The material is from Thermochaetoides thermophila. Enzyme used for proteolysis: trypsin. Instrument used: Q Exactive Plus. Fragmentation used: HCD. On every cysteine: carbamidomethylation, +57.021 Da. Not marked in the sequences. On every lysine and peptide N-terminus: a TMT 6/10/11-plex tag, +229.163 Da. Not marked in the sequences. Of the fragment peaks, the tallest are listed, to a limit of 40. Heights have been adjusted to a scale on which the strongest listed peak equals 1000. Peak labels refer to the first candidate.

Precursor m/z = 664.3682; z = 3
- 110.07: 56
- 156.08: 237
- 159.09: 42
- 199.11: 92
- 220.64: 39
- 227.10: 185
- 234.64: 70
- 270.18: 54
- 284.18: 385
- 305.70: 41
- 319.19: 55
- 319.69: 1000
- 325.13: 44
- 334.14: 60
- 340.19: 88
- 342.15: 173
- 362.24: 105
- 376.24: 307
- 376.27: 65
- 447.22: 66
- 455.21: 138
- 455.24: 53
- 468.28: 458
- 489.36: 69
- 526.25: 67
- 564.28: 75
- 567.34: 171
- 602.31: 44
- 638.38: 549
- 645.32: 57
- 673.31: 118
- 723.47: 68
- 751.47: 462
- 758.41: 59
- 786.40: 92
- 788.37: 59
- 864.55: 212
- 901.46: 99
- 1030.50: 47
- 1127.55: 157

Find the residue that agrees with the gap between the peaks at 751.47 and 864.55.
Difference 113.08, in line with leucine or isoleucine (L/I) (residue mass 113.08).

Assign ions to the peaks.
110.07 [imm H] | 156.08 [y1] | 159.09 [imm W] | 199.11 [internal PE-CO] | 227.10 [internal PE] | 234.64 [b2²⁺] | 284.18 [b3²⁺] | 319.69 [b4²⁺] | 334.14 [internal DAF] | 340.19 [internal LPE] | 342.15 [y2] | 376.24 [b5²⁺] | 447.22 [internal LDAF] | 455.21 [internal PELD] | 455.24 [y3] | 468.28 [b2] | 526.25 [internal PELDA] | 564.28 [y9²⁺] | 567.34 [b3] | 602.31 [y4] | 638.38 [b4] | 673.31 [internal PELDAF] | 723.47 [a5] | 751.47 [b5] | 788.37 [y6] | 864.55 [b6] | 901.46 [y7] | 1030.50 [y8] | 1127.55 [y9]

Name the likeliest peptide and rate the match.
THVALLPELDAFLWH [99%]

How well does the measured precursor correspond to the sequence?
The mass error is -2.6 ppm, as the calculated m/z is 664.3699.

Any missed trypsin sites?
No.